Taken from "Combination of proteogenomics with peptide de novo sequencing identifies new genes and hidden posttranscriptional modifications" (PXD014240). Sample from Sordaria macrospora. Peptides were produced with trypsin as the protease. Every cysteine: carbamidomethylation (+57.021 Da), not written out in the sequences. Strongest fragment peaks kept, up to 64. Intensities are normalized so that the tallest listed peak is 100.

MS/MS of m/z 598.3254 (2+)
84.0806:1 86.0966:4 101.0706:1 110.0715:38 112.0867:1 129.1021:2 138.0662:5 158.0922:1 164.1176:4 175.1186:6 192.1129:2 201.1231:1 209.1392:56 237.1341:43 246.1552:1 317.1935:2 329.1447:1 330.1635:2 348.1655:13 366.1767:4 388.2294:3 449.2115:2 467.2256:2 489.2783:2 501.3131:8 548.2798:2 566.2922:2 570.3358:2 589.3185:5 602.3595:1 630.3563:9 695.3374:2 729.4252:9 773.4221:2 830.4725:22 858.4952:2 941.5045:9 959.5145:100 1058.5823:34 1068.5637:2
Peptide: HVETVELAAAR
How sure: very strong
Mods: none; Molecular formula: C51H86N16O17; Bond coverage: 10 of 10; From protein: Rab-GAP TBC domain-containing protein (SMACR_00074, A0A8S8ZDZ9); Organism: Sordaria macrospora; Neutral mass: 1194.636 Da; Order not shown by the fragments: none
Peak annotations:
mz,ion
959.5145,y9
209.1392,a2
237.1341,b2
110.0715,Imm-H
1058.5823,y10
830.4725,y8
729.4252,y7
630.3563,y6
941.5045,y9-H2O
501.3131,y5
175.1186,y1
589.3185,parent-H2O²⁺
366.1767,b3
86.0966,Imm-L/I
388.2294,y4
695.3374,b6
449.2115,b4-H2O
317.1935,y3
467.2256,b4
548.2798,b5-H2O
566.2922,b5
330.1635,internal VET
201.1231,internal TV
112.0867,Imm-R-NH3
158.0922,y1-NH3
246.1552,y2